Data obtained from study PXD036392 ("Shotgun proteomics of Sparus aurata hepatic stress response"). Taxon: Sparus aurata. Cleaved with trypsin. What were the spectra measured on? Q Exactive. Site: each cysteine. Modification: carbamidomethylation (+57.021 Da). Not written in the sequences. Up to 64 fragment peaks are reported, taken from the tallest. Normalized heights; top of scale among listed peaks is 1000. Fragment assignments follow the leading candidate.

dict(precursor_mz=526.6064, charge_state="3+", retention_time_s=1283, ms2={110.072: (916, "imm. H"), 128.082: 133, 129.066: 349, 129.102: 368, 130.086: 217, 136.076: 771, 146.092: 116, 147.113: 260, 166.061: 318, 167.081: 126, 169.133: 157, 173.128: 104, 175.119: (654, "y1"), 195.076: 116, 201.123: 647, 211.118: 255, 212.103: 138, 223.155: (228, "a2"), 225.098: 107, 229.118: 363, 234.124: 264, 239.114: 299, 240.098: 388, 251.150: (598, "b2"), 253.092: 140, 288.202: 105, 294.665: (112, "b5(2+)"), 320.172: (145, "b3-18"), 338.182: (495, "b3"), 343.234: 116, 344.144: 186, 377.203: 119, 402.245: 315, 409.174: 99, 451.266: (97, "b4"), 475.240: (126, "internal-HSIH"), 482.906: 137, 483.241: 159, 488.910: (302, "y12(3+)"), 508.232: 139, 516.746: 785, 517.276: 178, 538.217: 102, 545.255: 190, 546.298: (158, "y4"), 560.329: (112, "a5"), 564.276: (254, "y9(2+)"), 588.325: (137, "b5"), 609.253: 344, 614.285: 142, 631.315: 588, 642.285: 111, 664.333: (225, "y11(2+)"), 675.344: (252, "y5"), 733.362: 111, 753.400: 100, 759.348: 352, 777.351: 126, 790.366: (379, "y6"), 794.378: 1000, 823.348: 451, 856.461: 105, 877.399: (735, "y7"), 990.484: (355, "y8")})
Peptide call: LHSIHLSDEENKR, probability 0.99
Molecular formula: C66H108N22O23; Theoretical neutral mass: 1576.7958 Da; Share of listed intensity explained: 35%; Protein: 6-pyruvoyl tetrahydrobiopterin synthase (PTS, A0A671V752); Measured neutral mass: 1576.797 Da; Order taken from the database: E10-K12